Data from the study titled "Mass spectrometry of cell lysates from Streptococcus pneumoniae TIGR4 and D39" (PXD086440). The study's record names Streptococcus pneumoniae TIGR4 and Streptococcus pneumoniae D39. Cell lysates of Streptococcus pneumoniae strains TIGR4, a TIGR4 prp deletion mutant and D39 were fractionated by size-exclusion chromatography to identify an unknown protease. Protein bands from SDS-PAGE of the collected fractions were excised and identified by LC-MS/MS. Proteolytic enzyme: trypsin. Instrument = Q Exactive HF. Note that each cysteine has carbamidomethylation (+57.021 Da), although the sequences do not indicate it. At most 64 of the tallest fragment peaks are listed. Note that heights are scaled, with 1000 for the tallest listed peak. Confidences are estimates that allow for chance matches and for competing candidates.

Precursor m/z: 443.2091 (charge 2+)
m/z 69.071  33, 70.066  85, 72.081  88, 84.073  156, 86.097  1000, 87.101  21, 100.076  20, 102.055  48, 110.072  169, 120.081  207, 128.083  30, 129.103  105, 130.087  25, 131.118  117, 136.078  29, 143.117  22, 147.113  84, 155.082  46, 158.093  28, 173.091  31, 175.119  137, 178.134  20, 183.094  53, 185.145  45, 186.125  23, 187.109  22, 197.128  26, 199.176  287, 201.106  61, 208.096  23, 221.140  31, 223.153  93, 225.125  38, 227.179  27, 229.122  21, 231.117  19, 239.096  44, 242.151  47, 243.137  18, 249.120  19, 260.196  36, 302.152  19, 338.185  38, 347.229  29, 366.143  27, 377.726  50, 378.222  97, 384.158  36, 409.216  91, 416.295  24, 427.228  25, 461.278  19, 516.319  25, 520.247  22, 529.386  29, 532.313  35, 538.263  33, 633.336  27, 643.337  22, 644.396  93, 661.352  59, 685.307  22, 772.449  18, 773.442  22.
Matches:
1. EAFEAYR	probable, 95%
Molecular formula: C40H56N10O13
Mass error: +0.9 ppm
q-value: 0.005
Taxon: Streptococcus pneumoniae
Order not fixed by the main ion series: E1-F3
Assigned peaks: 120.081 -> Imm-F, 175.119 -> y1, 409.216 -> y3, 102.055 -> a1, 338.185 -> y2, 538.263 -> y4, 173.091 -> a2, 136.078 -> Imm-Y, 158.093 -> y1-NH3, 520.247 -> y4-H2O